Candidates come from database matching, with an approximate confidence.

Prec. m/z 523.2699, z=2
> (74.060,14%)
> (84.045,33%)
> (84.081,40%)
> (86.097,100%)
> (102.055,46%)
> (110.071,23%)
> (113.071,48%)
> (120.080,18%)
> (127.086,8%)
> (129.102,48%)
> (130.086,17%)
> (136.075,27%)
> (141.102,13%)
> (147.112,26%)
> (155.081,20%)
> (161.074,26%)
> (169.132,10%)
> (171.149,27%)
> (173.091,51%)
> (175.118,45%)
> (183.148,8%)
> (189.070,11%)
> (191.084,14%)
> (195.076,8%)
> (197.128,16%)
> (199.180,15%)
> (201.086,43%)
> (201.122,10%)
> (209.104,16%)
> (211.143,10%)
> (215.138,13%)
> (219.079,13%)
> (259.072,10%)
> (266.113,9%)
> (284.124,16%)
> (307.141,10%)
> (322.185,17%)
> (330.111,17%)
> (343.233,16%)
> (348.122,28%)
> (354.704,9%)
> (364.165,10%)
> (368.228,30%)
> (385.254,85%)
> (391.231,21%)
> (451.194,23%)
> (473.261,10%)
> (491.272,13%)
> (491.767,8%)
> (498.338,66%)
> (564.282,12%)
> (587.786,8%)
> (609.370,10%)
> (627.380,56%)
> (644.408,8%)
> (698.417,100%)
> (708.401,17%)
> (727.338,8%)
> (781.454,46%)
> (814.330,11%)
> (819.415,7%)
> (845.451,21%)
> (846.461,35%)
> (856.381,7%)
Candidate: AEM[Oxidation]AEIPLR (0.99)
PTMs: oxidation on M3 | Chemical formula: C44H76N12O15S | Calculated monoisotopic mass: 1044.5274 Da | Mass error: -2.0 ppm | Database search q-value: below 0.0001 | Protein: Vacuolar protein sorting-associated protein 35 (MEDL_10912, A0A8S3QNE7) | Residues: 578-586 | Organism: Mytilus edulis | Observed mass: 1044.525 Da | Order not fixed by the main ion series: A1-E2, P7-L8
Ions assigned: 84.045: imm E-18, 86.097: imm L/I, 102.055: imm E, 173.091: a2, 175.118: y1, 183.148: IP-28 internal, 191.084: M[Oxidation]A-28 internal, 201.086: b2, 211.143: IP internal, 219.079: M[Oxidation]A internal, 284.124: b3-64, 330.111: b3-18, 348.122: b3, 368.228: y3-17, 385.254: y3, 491.272: prec-64^2, 498.338: y4, 609.370: y5-18, 627.380: y5, 698.417: y6, 781.454: y7-64, 845.451: y7

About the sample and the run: The sample was prepared from Mytilus edulis. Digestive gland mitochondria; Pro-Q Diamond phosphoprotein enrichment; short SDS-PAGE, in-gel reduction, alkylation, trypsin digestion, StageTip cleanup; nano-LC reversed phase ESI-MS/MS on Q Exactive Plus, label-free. Experimental condition: material: digestive gland mitochondria; extract: phosphoprotein enrichment; treatment: hypoxia-reoxygenation (10 min anoxia, 15 min reoxygenation). Enzyme: trypsin.